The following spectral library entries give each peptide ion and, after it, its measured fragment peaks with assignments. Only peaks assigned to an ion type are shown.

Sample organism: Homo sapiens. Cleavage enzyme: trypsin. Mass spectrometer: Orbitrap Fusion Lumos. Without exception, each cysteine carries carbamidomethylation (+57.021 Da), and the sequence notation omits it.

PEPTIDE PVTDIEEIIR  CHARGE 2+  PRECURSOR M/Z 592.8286
169.133 [0.64] a2
175.119 [0.41] y1
197.128 [0.28] b2
659.376 [0.19] y5
772.456 [0.21] y6
887.478 [0.19] y7
988.529 [1.00] y8
1087.595 [0.24] y9
P(correct): 0.99